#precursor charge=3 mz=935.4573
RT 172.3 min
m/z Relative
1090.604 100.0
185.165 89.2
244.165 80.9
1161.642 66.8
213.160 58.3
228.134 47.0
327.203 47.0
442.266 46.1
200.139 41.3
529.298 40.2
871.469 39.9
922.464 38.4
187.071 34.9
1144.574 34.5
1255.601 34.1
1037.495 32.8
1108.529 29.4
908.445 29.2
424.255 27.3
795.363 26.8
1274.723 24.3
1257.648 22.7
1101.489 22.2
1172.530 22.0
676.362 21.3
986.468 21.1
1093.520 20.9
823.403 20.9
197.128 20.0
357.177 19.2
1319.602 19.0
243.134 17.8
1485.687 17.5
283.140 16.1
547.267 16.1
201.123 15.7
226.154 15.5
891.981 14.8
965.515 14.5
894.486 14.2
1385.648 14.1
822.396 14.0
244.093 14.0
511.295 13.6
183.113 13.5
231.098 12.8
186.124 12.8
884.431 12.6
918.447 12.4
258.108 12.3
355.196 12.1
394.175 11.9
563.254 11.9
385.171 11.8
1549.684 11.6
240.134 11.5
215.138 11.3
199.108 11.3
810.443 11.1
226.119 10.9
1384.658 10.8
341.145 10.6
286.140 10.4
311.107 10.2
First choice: VINLEDGKWSLTEFADYM(ox)FSPTPK
Conf.: almost certain
Could also be: -
Backbone bonds with an ion: 12 of 23 | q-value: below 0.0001 | Protein match: Bacteriochlorophyllide d C-20 methyltransferase (bchU, Q8KGE0) | Organism: Chlorobaculum tepidum | Neutral mass: 2803.350 Da | Residues the ladder does not order: V1-I2, L4-L11, T12-E13, P21-T22, P23-K24
Ion assignments: 244.165 [y_2] | 442.266 [y_4] | 529.298 [y_5] | 676.362 [y_6] | 823.403 [y_7] | 986.468 [y_8] | 1101.489 [y_9] | 1172.530 [y_10] | 1319.602 [y_11] | 1549.684 [y_13] | 213.160 [b_2] | 327.203 [b_3] | 226.154 [y_2-H2O] | 424.255 [y_4-H2O] | 922.464 [y_8-CH4SO] | 1037.495 [y_9-CH4SO] | 1108.529 [y_10-CH4SO] | 1255.601 [y_11-CH4SO] | 1485.687 [y_13-CH4SO] | 185.165 [a_2] | 286.140 [int. SPT] | 357.177 [int. NLE]
Probable second peptide in the scan: GEADQDM(ox)LFLSNGHIAPVWYSVLAR [z=3] - 187.071 [b_2] | 258.108 [b_3] | 894.486 [y_7] | 1090.604 [y_9] | 1161.642 [y_10] | 1274.723 [y_11]

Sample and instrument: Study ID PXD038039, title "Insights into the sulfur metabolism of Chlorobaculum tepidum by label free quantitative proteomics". This sample is of Chlorobaculum tepidum TLS origin. Recorded for this sample: material: whole cell lysate; time: 20 hours post incubation. The sample was digested using trypsin. Fragmentation was carried out by HCD.